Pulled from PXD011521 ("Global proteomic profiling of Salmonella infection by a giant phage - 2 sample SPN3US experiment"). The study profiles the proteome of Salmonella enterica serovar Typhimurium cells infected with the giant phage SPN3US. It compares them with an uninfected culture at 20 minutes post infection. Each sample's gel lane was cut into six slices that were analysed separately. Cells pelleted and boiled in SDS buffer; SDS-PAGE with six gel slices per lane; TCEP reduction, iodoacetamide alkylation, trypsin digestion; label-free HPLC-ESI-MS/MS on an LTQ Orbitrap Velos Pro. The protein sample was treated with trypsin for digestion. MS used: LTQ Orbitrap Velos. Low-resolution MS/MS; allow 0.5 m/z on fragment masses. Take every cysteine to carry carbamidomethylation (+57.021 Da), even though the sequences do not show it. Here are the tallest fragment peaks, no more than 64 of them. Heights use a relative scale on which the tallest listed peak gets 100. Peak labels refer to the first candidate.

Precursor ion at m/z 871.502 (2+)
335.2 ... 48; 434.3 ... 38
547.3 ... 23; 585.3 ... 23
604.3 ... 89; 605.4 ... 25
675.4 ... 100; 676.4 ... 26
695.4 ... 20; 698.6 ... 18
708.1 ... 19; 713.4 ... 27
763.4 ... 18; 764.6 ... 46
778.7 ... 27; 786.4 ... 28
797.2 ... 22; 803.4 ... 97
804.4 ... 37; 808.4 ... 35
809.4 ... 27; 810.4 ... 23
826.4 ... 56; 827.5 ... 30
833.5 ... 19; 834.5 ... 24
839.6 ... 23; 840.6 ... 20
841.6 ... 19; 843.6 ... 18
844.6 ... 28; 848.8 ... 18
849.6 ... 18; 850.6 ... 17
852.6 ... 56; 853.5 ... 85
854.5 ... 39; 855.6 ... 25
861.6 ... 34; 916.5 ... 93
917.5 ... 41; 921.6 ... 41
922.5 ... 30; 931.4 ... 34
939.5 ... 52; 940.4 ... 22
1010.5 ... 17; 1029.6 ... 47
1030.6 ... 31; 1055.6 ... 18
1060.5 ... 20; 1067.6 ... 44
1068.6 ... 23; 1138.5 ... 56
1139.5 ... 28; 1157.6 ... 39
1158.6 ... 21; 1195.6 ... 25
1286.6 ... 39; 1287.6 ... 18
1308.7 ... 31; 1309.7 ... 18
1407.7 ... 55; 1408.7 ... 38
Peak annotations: 335.2 (y3), 434.3 (y4), 547.3 (y5), 585.3 (b5), 604.3 (y6), 605.4 (y6 isotope), 675.4 (y7), 676.4 (y7 isotope), 695.4 (b6-H2O), 708.1 (y13(2+)), 713.4 (b6), 764.6 (y14(2+)), 786.4 (y8-NH3), 803.4 (y8), 804.4 (y8 isotope), 808.4 (b7-H2O), 826.4 (b7), 827.5 (b7 isotope), 916.5 (y9), 917.5 (y9 isotope), 939.5 (b8), 940.4 (b8 isotope), 1029.6 (y10), 1030.6 (y10 isotope), 1067.6 (b9), 1068.6 (b9 isotope), 1138.5 (b10), 1139.5 (b10 isotope), 1157.6 (y11), 1158.6 (y11 isotope), 1195.6 (b11), 1286.6 (y12), 1287.6 (y12 isotope), 1308.7 (b12), 1309.7 (b12 isotope), 1407.7 (b13), 1408.7 (b13 isotope)
Putative IDs:
- LTLQEQLLQAGLVTSK: very high, 99%
Mods: none
Chemical formula: C77H136N20O25
Theoretical neutral mass: 1740.9985 Da
Cleavages seen: 12 of 15
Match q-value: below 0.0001
Order taken from the database: L1-T2, T14-K16